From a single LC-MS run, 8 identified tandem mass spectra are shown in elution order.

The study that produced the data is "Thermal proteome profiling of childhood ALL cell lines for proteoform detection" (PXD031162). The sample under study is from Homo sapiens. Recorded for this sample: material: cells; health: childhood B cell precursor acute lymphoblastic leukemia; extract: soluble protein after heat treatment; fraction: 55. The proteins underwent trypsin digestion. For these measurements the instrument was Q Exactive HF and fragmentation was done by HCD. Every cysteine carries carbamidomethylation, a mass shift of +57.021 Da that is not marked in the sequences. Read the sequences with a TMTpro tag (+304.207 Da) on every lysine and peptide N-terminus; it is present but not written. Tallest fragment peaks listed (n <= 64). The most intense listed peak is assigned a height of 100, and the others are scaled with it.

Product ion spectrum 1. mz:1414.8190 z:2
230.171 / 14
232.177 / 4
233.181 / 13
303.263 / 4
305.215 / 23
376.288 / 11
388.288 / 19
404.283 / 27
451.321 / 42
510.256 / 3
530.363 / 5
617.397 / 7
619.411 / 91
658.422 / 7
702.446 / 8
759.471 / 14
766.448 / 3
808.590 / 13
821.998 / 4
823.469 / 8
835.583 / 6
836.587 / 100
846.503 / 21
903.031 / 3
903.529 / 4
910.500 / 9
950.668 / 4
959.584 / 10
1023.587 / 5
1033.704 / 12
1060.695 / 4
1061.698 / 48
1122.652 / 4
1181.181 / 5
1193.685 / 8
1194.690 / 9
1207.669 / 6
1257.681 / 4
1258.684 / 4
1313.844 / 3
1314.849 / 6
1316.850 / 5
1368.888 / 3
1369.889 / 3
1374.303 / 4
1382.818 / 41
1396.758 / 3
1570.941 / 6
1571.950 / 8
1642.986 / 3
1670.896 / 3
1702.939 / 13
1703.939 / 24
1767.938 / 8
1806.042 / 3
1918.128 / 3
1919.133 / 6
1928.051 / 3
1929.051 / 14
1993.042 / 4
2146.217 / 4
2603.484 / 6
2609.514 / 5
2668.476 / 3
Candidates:
#1 VKPQPPLSDAYLSGM(+15.99)PAK isolated at M+1 (99%)
Molecular formula: C110[13C]21H214N24[15N]6O35S; Theoretical neutral mass: 2826.6135 Da; Intensity explained: 75%; Bond coverage: 11 of 17; Protein: Large proline-rich protein BAG6 (BAG6, P46379)
Annotated peaks:
230.171 / 14 = unknown
232.177 / 4 = unknown
233.181 / 13 = unknown
303.263 / 4 = unknown
305.215 / 23 = cleaved tag
376.288 / 11 = a1
388.288 / 19 = unknown
404.283 / 27 = b1
451.321 / 42 = y1
510.256 / 3 = internal-PPLSD
530.363 / 5 = internal-KP
617.397 / 7 = unknown
619.411 / 91 = y3
658.422 / 7 = internal-KPQ
702.446 / 8 = y4-CH4SO
759.471 / 14 = y5-CH4SO
766.448 / 3 = y4
808.590 / 13 = a2
821.998 / 4 = unknown
823.469 / 8 = y5
835.583 / 6 = unknown
836.587 / 100 = b2
846.503 / 21 = y6-CH4SO
903.031 / 3 = b11^2
903.529 / 4 = b11^2 iso1
910.500 / 9 = y6
950.668 / 4 = unknown
959.584 / 10 = y7-CH4SO
1023.587 / 5 = y7
1033.704 / 12 = a4
1060.695 / 4 = unknown
1061.698 / 48 = b4
1122.652 / 4 = y8-CH4SO
1181.181 / 5 = unknown
1193.685 / 8 = y9-CH4SO
1194.690 / 9 = y9-CH4SO iso1
1207.669 / 6 = unknown
1257.681 / 4 = y9
1258.684 / 4 = y9 iso1
1313.844 / 3 = unknown
1314.849 / 6 = unknown
1316.850 / 5 = unknown
1368.888 / 3 = b7
1369.889 / 3 = b7 iso1
1374.303 / 4 = unknown
1382.818 / 41 = unknown
1396.758 / 3 = unknown
1570.941 / 6 = b9
1571.950 / 8 = b9 iso1
1642.986 / 3 = unknown
1670.896 / 3 = unknown
1702.939 / 13 = y14-CH4SO
1703.939 / 24 = y14-CH4SO iso1
1767.938 / 8 = unknown
1806.042 / 3 = unknown
1918.128 / 3 = b12
1919.133 / 6 = b12 iso1
1928.051 / 3 = y16-CH4SO
1929.051 / 14 = y16-CH4SO iso1
1993.042 / 4 = unknown
2146.217 / 4 = unknown
2603.484 / 6 = unknown
2609.514 / 5 = unknown
2668.476 / 3 = unknown

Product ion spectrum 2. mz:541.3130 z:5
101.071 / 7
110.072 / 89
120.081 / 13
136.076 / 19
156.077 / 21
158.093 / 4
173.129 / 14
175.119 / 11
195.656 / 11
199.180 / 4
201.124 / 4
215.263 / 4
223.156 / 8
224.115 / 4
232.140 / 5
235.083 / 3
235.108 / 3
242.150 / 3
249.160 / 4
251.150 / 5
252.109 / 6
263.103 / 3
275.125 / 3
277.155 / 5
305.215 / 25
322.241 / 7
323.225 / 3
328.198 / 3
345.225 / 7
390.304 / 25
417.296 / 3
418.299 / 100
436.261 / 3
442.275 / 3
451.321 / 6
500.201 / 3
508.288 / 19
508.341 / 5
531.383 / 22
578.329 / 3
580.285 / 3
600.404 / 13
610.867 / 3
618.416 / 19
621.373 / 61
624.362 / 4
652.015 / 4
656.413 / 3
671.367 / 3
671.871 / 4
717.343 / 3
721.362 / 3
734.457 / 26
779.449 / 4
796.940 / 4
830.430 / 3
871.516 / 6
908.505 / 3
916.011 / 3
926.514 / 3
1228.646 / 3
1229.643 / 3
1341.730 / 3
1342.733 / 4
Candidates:
#1 ILSLQNHHIIENNHILYLGR isolated at M+1 (99%)
Molecular formula: C116[13C]7H198N34[15N]2O32; Theoretical neutral mass: 2700.5148 Da; Intensity explained: 81%; Bond coverage: 13 of 19; Protein: Protein mono-ADP-ribosyltransferase PARP9 (PARP9, Q8IXQ6)
Annotated peaks:
101.071 / 7 = imm. Q
110.072 / 89 = imm. H
120.081 / 13 = unknown
136.076 / 19 = imm. Y
156.077 / 21 = unknown
158.093 / 4 = y1-NH3
173.129 / 14 = internal-LS-CO
175.119 / 11 = y1
195.656 / 11 = unknown
199.180 / 4 = unknown
201.124 / 4 = internal-LS
215.263 / 4 = unknown
223.156 / 8 = internal-HI-CO
224.115 / 4 = internal-NH-CO
232.140 / 5 = y2
235.083 / 3 = unknown
235.108 / 3 = unknown
242.150 / 3 = internal-LQ
249.160 / 4 = internal-LY-CO
251.150 / 5 = internal-HI
252.109 / 6 = internal-NH
263.103 / 3 = unknown
275.125 / 3 = internal-HH
277.155 / 5 = internal-LY
305.215 / 25 = cleaved tag
322.241 / 7 = unknown
323.225 / 3 = unknown
328.198 / 3 = y3-NH3
345.225 / 7 = y3
390.304 / 25 = a1
417.296 / 3 = unknown
418.299 / 100 = b1
436.261 / 3 = y7^2
442.275 / 3 = unknown
451.321 / 6 = unknown
500.201 / 3 = unknown
508.288 / 19 = y4
508.341 / 5 = unknown
531.383 / 22 = b2
578.329 / 3 = unknown
580.285 / 3 = unknown
600.404 / 13 = b3-H2O
610.867 / 3 = unknown
618.416 / 19 = b3
621.373 / 61 = y5
624.362 / 4 = b8^2
652.015 / 4 = unknown
656.413 / 3 = unknown
671.367 / 3 = y11^2
671.871 / 4 = y11^2 iso1
717.343 / 3 = unknown
721.362 / 3 = unknown
734.457 / 26 = y6
779.449 / 4 = unknown
796.940 / 4 = unknown
830.430 / 3 = unknown
871.516 / 6 = y7
908.505 / 3 = unknown
916.011 / 3 = b13^2
926.514 / 3 = unknown
1228.646 / 3 = y10
1229.643 / 3 = y10 iso1
1341.730 / 3 = y11
1342.733 / 4 = y11 iso1

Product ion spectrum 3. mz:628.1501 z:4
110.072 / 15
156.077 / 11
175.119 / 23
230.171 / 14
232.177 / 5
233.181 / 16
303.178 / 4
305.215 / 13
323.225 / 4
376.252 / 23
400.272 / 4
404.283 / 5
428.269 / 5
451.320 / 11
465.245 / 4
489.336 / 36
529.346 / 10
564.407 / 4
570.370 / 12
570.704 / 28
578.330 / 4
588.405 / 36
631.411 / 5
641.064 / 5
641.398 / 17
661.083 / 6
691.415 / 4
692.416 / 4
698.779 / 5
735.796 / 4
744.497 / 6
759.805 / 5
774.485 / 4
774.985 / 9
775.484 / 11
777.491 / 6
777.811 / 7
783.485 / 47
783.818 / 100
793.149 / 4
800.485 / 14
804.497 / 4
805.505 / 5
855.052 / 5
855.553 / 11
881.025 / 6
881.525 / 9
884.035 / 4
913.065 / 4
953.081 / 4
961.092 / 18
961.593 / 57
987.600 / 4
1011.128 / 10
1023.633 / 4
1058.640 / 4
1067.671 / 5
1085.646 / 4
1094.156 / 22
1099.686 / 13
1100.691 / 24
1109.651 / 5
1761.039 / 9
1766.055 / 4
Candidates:
#1 ALVPDSVKKELLQR isolated at M+1 (99%)
Molecular formula: C95[13C]21H201N23[15N]6O30; Theoretical neutral mass: 2507.5621 Da; Intensity explained: 40%; Bond coverage: 7 of 13; Protein: Transcription and mRNA export factor ENY2 (ENY2, Q9NPA8)
Annotated peaks:
110.072 / 15 = unknown
156.077 / 11 = unknown
175.119 / 23 = y1
230.171 / 14 = unknown
232.177 / 5 = unknown
233.181 / 16 = unknown
303.178 / 4 = y2
305.215 / 13 = cleaved tag
323.225 / 4 = unknown
376.252 / 23 = b1
400.272 / 4 = unknown
404.283 / 5 = unknown
428.269 / 5 = unknown
451.320 / 11 = unknown
465.245 / 4 = unknown
489.336 / 36 = b2
529.346 / 10 = y4
564.407 / 4 = unknown
570.370 / 12 = y9^3
570.704 / 28 = y9^3 iso1
578.330 / 4 = unknown
588.405 / 36 = b3
631.411 / 5 = unknown
641.064 / 5 = y11^3
641.398 / 17 = y11^3 iso1
661.083 / 6 = unknown
691.415 / 4 = unknown
692.416 / 4 = unknown
698.779 / 5 = unknown
735.796 / 4 = unknown
744.497 / 6 = unknown
759.805 / 5 = unknown
774.485 / 4 = unknown
774.985 / 9 = unknown
775.484 / 11 = unknown
777.491 / 6 = unknown
777.811 / 7 = unknown
783.485 / 47 = unknown
783.818 / 100 = unknown
793.149 / 4 = unknown
800.485 / 14 = b5
804.497 / 4 = unknown
805.505 / 5 = unknown
855.052 / 5 = y9^2
855.553 / 11 = y9^2 iso1
881.025 / 6 = unknown
881.525 / 9 = unknown
884.035 / 4 = unknown
913.065 / 4 = unknown
953.081 / 4 = unknown
961.092 / 18 = y11^2
961.593 / 57 = y11^2 iso1
987.600 / 4 = unknown
1011.128 / 10 = unknown
1023.633 / 4 = unknown
1058.640 / 4 = unknown
1067.671 / 5 = unknown
1085.646 / 4 = unknown
1094.156 / 22 = unknown
1099.686 / 13 = unknown
1100.691 / 24 = unknown
1109.651 / 5 = unknown
1761.039 / 9 = unknown
1766.055 / 4 = unknown

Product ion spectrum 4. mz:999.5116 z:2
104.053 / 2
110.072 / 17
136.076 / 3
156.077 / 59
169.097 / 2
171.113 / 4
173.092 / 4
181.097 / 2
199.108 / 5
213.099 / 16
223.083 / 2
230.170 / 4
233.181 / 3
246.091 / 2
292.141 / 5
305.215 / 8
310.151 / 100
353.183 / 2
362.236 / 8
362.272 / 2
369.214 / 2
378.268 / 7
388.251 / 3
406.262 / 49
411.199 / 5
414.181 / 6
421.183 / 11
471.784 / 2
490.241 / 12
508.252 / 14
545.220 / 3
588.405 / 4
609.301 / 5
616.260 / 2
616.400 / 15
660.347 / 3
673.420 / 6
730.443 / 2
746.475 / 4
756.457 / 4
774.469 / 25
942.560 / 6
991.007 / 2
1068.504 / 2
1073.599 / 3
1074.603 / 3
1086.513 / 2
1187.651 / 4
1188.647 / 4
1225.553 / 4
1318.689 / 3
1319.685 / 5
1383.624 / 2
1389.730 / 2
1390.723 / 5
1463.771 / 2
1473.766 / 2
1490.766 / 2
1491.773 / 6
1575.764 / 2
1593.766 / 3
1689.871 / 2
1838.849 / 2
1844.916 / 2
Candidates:
#1 TPIGTPAMNMATPTPGH (99%)
Molecular formula: C80[13C]7H141N21[15N]2O26S2; Theoretical neutral mass: 1997.0035 Da; Intensity explained: 83%; Bond coverage: 14 of 16; Protein: Splicing factor 3B subunit 1 (SF3B1, O75533); Peptide ends: one end was not made by the enzyme
Annotated peaks:
104.053 / 2 = imm. M
110.072 / 17 = imm. H
136.076 / 3 = unknown
156.077 / 59 = y1
169.097 / 2 = internal-PA
171.113 / 4 = internal-IG
173.092 / 4 = internal-AT
181.097 / 2 = internal-TP-H2O
199.108 / 5 = internal-TP
213.099 / 16 = y2
223.083 / 2 = unknown
230.170 / 4 = unknown
233.181 / 3 = unknown
246.091 / 2 = internal-MN
292.141 / 5 = y3-H2O
305.215 / 8 = cleaved tag
310.151 / 100 = y3
353.183 / 2 = internal-PTPG
362.236 / 8 = unknown
362.272 / 2 = unknown
369.214 / 2 = internal-PIGT
378.268 / 7 = a1
388.251 / 3 = unknown
406.262 / 49 = b1
411.199 / 5 = y4
414.181 / 6 = internal-PAMN
421.183 / 11 = unknown
471.784 / 2 = unknown
490.241 / 12 = y5-H2O
508.252 / 14 = y5
545.220 / 3 = internal-PAMNM
588.405 / 4 = a3
609.301 / 5 = y6
616.260 / 2 = internal-PAMNMA
616.400 / 15 = b3
660.347 / 3 = unknown
673.420 / 6 = b4
730.443 / 2 = unknown
746.475 / 4 = a5
756.457 / 4 = b5-H2O
774.469 / 25 = b5
942.560 / 6 = b7
991.007 / 2 = unknown
1068.504 / 2 = unknown
1073.599 / 3 = b8
1074.603 / 3 = b8 iso1
1086.513 / 2 = unknown
1187.651 / 4 = b9
1188.647 / 4 = b9 iso1
1225.553 / 4 = unknown
1318.689 / 3 = b10
1319.685 / 5 = unknown
1383.624 / 2 = unknown
1389.730 / 2 = b11
1390.723 / 5 = unknown
1463.771 / 2 = unknown
1473.766 / 2 = unknown
1490.766 / 2 = b12
1491.773 / 6 = unknown
1575.764 / 2 = unknown
1593.766 / 3 = unknown
1689.871 / 2 = unknown
1838.849 / 2 = unknown
1844.916 / 2 = unknown

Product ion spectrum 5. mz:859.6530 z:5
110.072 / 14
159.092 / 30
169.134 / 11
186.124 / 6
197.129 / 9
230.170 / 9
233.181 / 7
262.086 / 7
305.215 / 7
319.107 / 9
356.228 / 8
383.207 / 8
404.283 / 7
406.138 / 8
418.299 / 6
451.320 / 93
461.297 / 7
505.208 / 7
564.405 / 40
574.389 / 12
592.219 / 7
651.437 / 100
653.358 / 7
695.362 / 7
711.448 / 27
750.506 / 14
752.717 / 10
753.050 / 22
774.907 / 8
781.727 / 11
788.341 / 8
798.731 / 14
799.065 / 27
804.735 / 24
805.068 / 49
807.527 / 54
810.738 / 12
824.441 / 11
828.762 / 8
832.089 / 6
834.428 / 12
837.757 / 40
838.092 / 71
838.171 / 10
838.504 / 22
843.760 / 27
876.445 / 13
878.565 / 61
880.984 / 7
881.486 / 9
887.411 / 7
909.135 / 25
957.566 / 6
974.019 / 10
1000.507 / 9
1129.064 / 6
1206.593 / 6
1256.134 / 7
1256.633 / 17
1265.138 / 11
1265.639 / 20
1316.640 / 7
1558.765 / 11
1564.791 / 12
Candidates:
#1 LGVHPLSCHGWVLGEHGDSSVPVWSGM(+15.99)NVAGVSLK isolated at M+1 (95%)
Molecular formula: C179[13C]14H300N48[15N]4O54S2; Theoretical neutral mass: 4292.2120 Da; Intensity explained: 65%; Bond coverage: 21 of 34; Protein: L-lactate dehydrogenase A chain (LDHA, P00338)
Annotated peaks:
110.072 / 14 = imm. H
159.092 / 30 = imm. W
169.134 / 11 = internal-VP-CO
186.124 / 6 = unknown
197.129 / 9 = internal-VP
230.170 / 9 = unknown
233.181 / 7 = unknown
262.086 / 7 = internal-M(+15.99)N
305.215 / 7 = cleaved tag
319.107 / 9 = internal-GM(+15.99)N
356.228 / 8 = b4^2
383.207 / 8 = internal-PVW
404.283 / 7 = unknown
406.138 / 8 = internal-SGM(+15.99)N
418.299 / 6 = b1
451.320 / 93 = y1
461.297 / 7 = b6^2
505.208 / 7 = unknown
564.405 / 40 = y2
574.389 / 12 = b3
592.219 / 7 = unknown
651.437 / 100 = y3
653.358 / 7 = b9^2
695.362 / 7 = b16^3
711.448 / 27 = b4
750.506 / 14 = y4
752.717 / 10 = b18^3
753.050 / 22 = b18^3 iso1
774.907 / 8 = b11^2
781.727 / 11 = b19^3
788.341 / 8 = unknown
798.731 / 14 = unknown
799.065 / 27 = unknown
804.735 / 24 = unknown
805.068 / 49 = unknown
807.527 / 54 = y5
810.738 / 12 = b20^3
824.441 / 11 = b12^2
828.762 / 8 = unknown
832.089 / 6 = unknown
834.428 / 12 = unknown
837.757 / 40 = unknown
838.092 / 71 = unknown
838.171 / 10 = unknown
838.504 / 22 = unknown
843.760 / 27 = b21^3
876.445 / 13 = unknown
878.565 / 61 = y6
880.984 / 7 = b13^2
881.486 / 9 = b13^2 iso1
887.411 / 7 = unknown
909.135 / 25 = b23^3
957.566 / 6 = unknown
974.019 / 10 = b15^2
1000.507 / 9 = unknown
1129.064 / 6 = unknown
1206.593 / 6 = b20-H2O^2
1256.134 / 7 = b21-H2O^2
1256.633 / 17 = b21-H2O^2 iso1
1265.138 / 11 = b21^2
1265.639 / 20 = b21^2 iso1
1316.640 / 7 = unknown
1558.765 / 11 = unknown
1564.791 / 12 = unknown

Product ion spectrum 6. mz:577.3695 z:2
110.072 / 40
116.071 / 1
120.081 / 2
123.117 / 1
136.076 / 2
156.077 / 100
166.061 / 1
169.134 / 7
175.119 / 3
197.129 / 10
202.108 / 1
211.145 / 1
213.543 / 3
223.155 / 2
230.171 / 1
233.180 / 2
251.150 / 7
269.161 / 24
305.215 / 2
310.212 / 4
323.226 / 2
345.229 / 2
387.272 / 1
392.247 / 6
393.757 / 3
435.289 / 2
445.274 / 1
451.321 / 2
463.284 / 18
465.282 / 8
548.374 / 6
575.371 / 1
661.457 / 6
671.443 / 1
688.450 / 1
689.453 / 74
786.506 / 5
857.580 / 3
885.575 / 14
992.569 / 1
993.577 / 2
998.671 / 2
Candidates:
#1 SALLPVLH (90%)
#2 SALIPVIH (5%)
These differ only by I and L, which have the same mass.
Molecular formula: C48[13C]7H93N11[15N]2O13; Theoretical neutral mass: 1152.7191 Da; Intensity explained: 90%; Bond coverage: 6 of 7; Peptide ends: one end was not made by the enzyme
Annotated peaks (best match):
110.072 / 40 = imm. H
116.071 / 1 = unknown
120.081 / 2 = unknown
123.117 / 1 = unknown
136.076 / 2 = unknown
156.077 / 100 = y1
166.061 / 1 = unknown
169.134 / 7 = internal-PV-CO
175.119 / 3 = unknown
197.129 / 10 = internal-PV
202.108 / 1 = unknown
211.145 / 1 = internal-LP
213.543 / 3 = unknown
223.155 / 2 = unknown
230.171 / 1 = unknown
233.180 / 2 = unknown
251.150 / 7 = y2-H2O
269.161 / 24 = y2
305.215 / 2 = cleaved tag
310.212 / 4 = internal-LPV
323.226 / 2 = unknown
345.229 / 2 = unknown
387.272 / 1 = unknown
392.247 / 6 = b1
393.757 / 3 = unknown
435.289 / 2 = a2
445.274 / 1 = b2-H2O
451.321 / 2 = unknown
463.284 / 18 = b2
465.282 / 8 = y4
548.374 / 6 = a3
575.371 / 1 = unknown
661.457 / 6 = a4
671.443 / 1 = b4-H2O
688.450 / 1 = unknown
689.453 / 74 = b4
786.506 / 5 = b5
857.580 / 3 = a6
885.575 / 14 = b6
992.569 / 1 = unknown
993.577 / 2 = unknown
998.671 / 2 = unknown

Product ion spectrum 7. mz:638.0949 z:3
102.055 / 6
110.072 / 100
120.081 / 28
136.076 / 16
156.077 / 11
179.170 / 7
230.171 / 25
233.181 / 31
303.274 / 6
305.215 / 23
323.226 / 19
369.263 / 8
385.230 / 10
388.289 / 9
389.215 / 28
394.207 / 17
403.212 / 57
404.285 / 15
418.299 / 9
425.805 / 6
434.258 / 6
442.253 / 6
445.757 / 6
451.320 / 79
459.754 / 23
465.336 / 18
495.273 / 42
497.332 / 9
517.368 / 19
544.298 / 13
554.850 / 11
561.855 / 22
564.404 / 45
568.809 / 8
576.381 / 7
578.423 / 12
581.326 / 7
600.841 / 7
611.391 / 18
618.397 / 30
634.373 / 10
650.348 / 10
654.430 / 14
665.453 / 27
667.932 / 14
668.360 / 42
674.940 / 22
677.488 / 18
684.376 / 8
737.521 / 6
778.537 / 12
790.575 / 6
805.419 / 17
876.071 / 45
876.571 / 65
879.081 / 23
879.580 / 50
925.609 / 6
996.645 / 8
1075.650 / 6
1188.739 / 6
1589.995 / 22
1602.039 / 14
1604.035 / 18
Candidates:
#1 KLE(+14.02)ELLIK (85%)
Molecular formula: C71[13C]21H161N13[15N]6O22; Theoretical neutral mass: 1911.2590 Da; Intensity explained: 22%; Bond coverage: 7 of 7; Protein: Transcription elongation factor SPT6 (SUPT6H, Q7KZ85)
Annotated peaks:
102.055 / 6 = imm. E
110.072 / 100 = unknown
120.081 / 28 = unknown
136.076 / 16 = unknown
156.077 / 11 = unknown
179.170 / 7 = unknown
230.171 / 25 = unknown
233.181 / 31 = unknown
303.274 / 6 = unknown
305.215 / 23 = cleaved tag
323.226 / 19 = unknown
369.263 / 8 = b1^2
385.230 / 10 = unknown
388.289 / 9 = unknown
389.215 / 28 = unknown
394.207 / 17 = unknown
403.212 / 57 = unknown
404.285 / 15 = unknown
418.299 / 9 = unknown
425.805 / 6 = b2^2
434.258 / 6 = unknown
442.253 / 6 = unknown
445.757 / 6 = unknown
451.320 / 79 = y1
459.754 / 23 = unknown
465.336 / 18 = unknown
495.273 / 42 = unknown
497.332 / 9 = b3^2
517.368 / 19 = unknown
544.298 / 13 = unknown
554.850 / 11 = unknown
561.855 / 22 = b4^2
564.404 / 45 = y2
568.809 / 8 = unknown
576.381 / 7 = unknown
578.423 / 12 = unknown
581.326 / 7 = unknown
600.841 / 7 = unknown
611.391 / 18 = unknown
618.397 / 30 = b5^2
634.373 / 10 = unknown
650.348 / 10 = unknown
654.430 / 14 = unknown
665.453 / 27 = unknown
667.932 / 14 = unknown
668.360 / 42 = unknown
674.940 / 22 = b6^2
677.488 / 18 = y3
684.376 / 8 = unknown
737.521 / 6 = b1
778.537 / 12 = unknown
790.575 / 6 = y4
805.419 / 17 = unknown
876.071 / 45 = unknown
876.571 / 65 = unknown
879.081 / 23 = unknown
879.580 / 50 = unknown
925.609 / 6 = unknown
996.645 / 8 = unknown
1075.650 / 6 = unknown
1188.739 / 6 = unknown
1589.995 / 22 = unknown
1602.039 / 14 = unknown
1604.035 / 18 = unknown

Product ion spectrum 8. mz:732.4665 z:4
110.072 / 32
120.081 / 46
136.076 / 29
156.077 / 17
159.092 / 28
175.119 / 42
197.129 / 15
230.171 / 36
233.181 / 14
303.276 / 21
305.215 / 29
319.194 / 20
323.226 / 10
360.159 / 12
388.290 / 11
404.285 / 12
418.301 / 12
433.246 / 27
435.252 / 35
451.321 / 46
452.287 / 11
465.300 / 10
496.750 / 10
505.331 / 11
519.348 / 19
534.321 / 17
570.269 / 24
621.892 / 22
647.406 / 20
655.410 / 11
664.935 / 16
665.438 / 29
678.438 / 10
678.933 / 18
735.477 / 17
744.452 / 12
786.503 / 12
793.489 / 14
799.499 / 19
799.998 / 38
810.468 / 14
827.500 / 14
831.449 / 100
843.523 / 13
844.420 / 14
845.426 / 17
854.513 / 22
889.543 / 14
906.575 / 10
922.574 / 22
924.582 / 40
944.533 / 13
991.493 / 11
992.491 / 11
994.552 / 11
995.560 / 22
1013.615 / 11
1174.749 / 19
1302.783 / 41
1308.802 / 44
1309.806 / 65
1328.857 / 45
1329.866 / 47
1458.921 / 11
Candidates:
#1 TLQYKLLEPVLLLGKER isolated at M+1 (98%)
Molecular formula: C118[13C]21H236N26[15N]6O34; Theoretical neutral mass: 2924.8248 Da; Intensity explained: 28%; Bond coverage: 9 of 16; Protein: Small ribosomal subunit protein uS9 (RPS16, P62249)
Annotated peaks:
110.072 / 32 = unknown
120.081 / 46 = unknown
136.076 / 29 = imm. Y
156.077 / 17 = unknown
159.092 / 28 = unknown
175.119 / 42 = y1
197.129 / 15 = unknown
230.171 / 36 = unknown
233.181 / 14 = unknown
303.276 / 21 = unknown
305.215 / 29 = cleaved tag
319.194 / 20 = unknown
323.226 / 10 = unknown
360.159 / 12 = unknown
388.290 / 11 = unknown
404.285 / 12 = unknown
418.301 / 12 = unknown
433.246 / 27 = unknown
435.252 / 35 = unknown
451.321 / 46 = unknown
452.287 / 11 = unknown
465.300 / 10 = unknown
496.750 / 10 = unknown
505.331 / 11 = unknown
519.348 / 19 = b2
534.321 / 17 = unknown
570.269 / 24 = unknown
621.892 / 22 = b5^2
647.406 / 20 = b3
655.410 / 11 = unknown
664.935 / 16 = y9^2
665.438 / 29 = y9^2 iso1
678.438 / 10 = b6^2
678.933 / 18 = unknown
735.477 / 17 = unknown
744.452 / 12 = unknown
786.503 / 12 = unknown
793.489 / 14 = y4
799.499 / 19 = b8^2
799.998 / 38 = b8^2 iso1
810.468 / 14 = b4
827.500 / 14 = unknown
831.449 / 100 = unknown
843.523 / 13 = unknown
844.420 / 14 = unknown
845.426 / 17 = unknown
854.513 / 22 = unknown
889.543 / 14 = y5-NH3
906.575 / 10 = y5
922.574 / 22 = unknown
924.582 / 40 = unknown
944.533 / 13 = unknown
991.493 / 11 = unknown
992.491 / 11 = unknown
994.552 / 11 = unknown
995.560 / 22 = unknown
1013.615 / 11 = unknown
1174.749 / 19 = unknown
1302.783 / 41 = unknown
1308.802 / 44 = unknown
1309.806 / 65 = unknown
1328.857 / 45 = y9
1329.866 / 47 = y9 iso1
1458.921 / 11 = unknown